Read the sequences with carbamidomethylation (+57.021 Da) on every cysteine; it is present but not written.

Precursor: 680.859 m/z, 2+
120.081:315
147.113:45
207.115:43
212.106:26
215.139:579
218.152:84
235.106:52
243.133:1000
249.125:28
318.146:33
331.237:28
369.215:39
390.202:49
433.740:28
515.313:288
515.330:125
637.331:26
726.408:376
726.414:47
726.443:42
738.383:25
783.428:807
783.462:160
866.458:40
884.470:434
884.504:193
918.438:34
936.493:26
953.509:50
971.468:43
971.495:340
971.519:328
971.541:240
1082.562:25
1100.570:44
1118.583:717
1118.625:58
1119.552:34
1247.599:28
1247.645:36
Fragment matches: 147.11 (y1 +K) | 218.15 (y2 +A) | 331.24 (y3 +I) | 515.31 (y5 +PS) | 726.41 (y7 +PN) | 783.43 (y8 +G) | 884.47 (y9 +T) | 971.52 (y10 +S) | 1118.58 (y11 +F) | 1247.65 (y12 +E) | 243.13 (b2 +LE) | 390.20 (b3 +F) | 866.46 (y9-H2O) | 433.74 (y9-H2O²⁺) | 953.51 (y10-H2O) | 1100.57 (y11-H2O) | 215.14 (a2) | 235.11 (internal FS) | 369.22 (internal PSIA) | 120.08 (F immonium)
Candidate sequences:
* LEFSTGPNPSIAK | about even, 50%
* LEFSTGPNPSLAK | about even, 50%
Precursor neutral mass: 1359.703 Da

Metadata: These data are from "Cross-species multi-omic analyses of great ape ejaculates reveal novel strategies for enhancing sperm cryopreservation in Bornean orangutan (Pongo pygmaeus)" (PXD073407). The study covers Pan troglodytes and Pongo pygmaeus. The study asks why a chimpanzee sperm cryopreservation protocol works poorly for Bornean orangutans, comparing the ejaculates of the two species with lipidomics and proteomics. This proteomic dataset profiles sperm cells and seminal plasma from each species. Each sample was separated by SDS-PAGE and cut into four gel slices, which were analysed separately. The sample: material: seminal plasma. Digestion of the proteins employed trypsin. Acquired on Orbitrap Fusion.